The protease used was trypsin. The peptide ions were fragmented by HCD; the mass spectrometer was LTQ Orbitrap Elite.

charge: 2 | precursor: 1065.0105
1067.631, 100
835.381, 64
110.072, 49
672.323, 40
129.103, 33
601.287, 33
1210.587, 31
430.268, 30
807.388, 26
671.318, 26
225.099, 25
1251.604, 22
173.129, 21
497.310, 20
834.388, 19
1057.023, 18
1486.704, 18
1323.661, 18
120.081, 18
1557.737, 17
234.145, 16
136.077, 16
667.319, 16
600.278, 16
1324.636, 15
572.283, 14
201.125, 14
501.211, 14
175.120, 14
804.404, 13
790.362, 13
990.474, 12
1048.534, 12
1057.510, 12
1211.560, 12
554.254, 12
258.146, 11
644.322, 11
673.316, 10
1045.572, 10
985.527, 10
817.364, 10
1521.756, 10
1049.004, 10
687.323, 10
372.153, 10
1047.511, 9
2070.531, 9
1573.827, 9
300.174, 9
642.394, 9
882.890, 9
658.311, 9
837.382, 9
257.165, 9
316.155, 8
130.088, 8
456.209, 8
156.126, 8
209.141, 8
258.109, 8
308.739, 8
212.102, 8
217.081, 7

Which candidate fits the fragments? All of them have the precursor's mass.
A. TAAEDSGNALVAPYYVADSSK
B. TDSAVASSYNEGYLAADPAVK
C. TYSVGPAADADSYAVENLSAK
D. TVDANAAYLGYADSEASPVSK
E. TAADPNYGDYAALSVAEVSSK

Which one? D, TVDANAAYLGYADSEASPVSK. Match counts for b and y ions: 1 for A, 1 for B, 0 for C, 10 for D and 2 for E.

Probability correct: 99%
Assigned peaks:
129.103  y1-H2O
130.088  y1-NH3
136.077  imm Y
173.129  a2
201.125  b2
234.145  y2
316.155  b3
372.153  internal DANA
430.268  y4
554.254  b6-H2O
804.404  y8
990.474  y10
1210.587  b12
1323.661  y13
1486.704  y14
1557.737  y15